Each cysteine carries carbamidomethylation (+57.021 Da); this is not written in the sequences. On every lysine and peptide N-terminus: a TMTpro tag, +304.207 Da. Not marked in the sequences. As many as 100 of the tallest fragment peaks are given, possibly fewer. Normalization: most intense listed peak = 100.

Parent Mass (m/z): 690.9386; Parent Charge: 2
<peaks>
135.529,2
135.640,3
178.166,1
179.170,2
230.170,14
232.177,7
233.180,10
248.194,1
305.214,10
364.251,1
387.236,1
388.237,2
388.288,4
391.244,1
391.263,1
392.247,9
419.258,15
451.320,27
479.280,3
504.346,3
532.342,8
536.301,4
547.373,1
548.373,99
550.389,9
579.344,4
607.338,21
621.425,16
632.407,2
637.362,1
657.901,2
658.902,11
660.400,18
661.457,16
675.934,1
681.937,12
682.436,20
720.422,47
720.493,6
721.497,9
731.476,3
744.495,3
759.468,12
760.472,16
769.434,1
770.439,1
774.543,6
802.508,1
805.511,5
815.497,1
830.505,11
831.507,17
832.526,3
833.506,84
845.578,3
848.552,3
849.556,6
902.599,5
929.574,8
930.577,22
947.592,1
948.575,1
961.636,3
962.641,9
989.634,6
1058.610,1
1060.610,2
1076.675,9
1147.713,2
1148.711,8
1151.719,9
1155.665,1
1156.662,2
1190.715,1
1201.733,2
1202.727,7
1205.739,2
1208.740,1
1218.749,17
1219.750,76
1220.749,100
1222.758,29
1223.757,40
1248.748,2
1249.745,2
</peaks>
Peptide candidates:
1. SSGALLPK | 99%
Mass error: -0.5 ppm
Share of listed intensity explained: 40%
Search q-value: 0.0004
Order not shown by the fragments: none
Ions assigned: 305.21 -> tag ion, 364.25 -> a1, 392.25 -> b1, 451.32 -> y1, 479.28 -> b2, 536.30 -> b3, 548.37 -> y2, 579.34 -> a4, 607.34 -> b4, 661.46 -> y3, 681.94 -> prec-18(2+), 682.44 -> prec-18(2+) isotope, 720.42 -> b5, 774.54 -> y4, 805.51 -> a6, 815.50 -> b6-18, 833.51 -> b6, 845.58 -> y5, 902.60 -> y6, 989.63 -> y7

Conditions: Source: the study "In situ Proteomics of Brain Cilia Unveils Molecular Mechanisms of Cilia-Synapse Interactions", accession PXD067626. Organism of origin: Mus musculus. The sample: extract: streptavidin-enriched biotinylated proteins; fraction: fraction 9. Proteolysis: trypsin. The peptide ions were fragmented by HCD.